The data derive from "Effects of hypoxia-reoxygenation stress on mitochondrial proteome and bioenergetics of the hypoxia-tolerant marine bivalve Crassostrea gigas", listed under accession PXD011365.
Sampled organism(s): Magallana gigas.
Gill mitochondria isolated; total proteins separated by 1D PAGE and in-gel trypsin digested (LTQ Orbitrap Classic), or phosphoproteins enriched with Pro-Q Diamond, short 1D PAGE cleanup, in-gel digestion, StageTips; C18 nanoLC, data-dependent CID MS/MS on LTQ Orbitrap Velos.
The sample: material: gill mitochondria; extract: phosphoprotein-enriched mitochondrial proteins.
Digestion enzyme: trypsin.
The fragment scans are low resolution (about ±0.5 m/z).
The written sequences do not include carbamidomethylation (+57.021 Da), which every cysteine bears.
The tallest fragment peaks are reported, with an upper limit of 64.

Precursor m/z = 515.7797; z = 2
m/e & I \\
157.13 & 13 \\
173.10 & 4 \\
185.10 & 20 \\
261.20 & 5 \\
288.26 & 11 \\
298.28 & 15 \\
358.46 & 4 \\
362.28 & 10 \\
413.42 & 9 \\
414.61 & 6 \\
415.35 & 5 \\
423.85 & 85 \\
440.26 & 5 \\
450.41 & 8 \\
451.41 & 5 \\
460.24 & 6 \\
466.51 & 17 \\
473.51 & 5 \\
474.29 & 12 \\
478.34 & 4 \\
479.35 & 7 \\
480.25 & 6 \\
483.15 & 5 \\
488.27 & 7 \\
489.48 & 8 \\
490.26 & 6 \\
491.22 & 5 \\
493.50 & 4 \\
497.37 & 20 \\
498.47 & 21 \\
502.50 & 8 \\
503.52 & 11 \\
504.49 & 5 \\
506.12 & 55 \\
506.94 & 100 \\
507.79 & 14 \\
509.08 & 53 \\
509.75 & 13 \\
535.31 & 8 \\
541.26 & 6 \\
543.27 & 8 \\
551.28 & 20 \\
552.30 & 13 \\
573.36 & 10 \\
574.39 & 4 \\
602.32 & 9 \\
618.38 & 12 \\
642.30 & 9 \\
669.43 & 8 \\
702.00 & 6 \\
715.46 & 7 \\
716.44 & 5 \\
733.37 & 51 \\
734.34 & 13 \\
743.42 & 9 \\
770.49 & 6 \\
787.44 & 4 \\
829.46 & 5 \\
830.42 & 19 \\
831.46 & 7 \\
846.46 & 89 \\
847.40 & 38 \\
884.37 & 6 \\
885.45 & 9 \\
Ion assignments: y2 at 261.20 | y3 at 362.28 | y5 at 618.38 | y6 at 733.37 | y7 at 846.46 | y7(2+) at 423.85 | b2 at 185.10 | b3 at 298.28 | b4 at 413.42 | b5 at 541.26 | b6 at 669.43 | b7 at 770.49 | b8 at 884.37 | y6-H2O at 715.46 | y7-NH3 at 829.46 | a2 at 157.13 | prec-H2O(2+) at 506.94 | y6 13C at 734.34 | y7 13C at 847.40
Assignment: AIIDQQTNK
Chance of being right: 0.99
Molecular formula: C43H75N13O16; Monoisotopic mass: 1029.5455 Da; Cleavages seen: 7 of 8; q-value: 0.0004